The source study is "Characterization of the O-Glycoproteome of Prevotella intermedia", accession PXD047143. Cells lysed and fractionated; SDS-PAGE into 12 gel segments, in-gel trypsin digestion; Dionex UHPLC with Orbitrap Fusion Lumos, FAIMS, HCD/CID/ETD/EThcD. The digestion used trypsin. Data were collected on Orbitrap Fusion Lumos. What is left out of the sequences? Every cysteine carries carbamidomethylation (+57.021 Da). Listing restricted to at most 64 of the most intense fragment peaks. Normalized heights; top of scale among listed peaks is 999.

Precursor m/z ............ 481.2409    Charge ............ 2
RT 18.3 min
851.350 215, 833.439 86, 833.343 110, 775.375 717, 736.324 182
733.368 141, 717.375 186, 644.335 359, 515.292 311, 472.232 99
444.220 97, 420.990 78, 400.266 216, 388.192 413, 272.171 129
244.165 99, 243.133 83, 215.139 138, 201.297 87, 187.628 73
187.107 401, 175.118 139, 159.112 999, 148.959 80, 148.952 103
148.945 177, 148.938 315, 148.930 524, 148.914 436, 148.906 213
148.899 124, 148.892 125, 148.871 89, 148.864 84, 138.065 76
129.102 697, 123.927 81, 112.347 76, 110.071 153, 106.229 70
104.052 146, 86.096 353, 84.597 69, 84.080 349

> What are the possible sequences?
SVMEDKPR
P(correct): 99%

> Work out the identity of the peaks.
y1 at 175.118 | y2 at 272.171 | y3 at 400.266 | y4 at 515.292 | y5 at 644.335 | y6 at 775.375 | y6(2+) at 388.192 | b2 at 187.107 | a2 at 159.112 | precursor-H2O(2+) at 472.232 | K-NH3 immonium at 84.080 | M immonium at 104.052

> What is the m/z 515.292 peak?
The annotation at m/z 515.292 is y4, which stands for the last 4 residues (DKPR), charge 1+.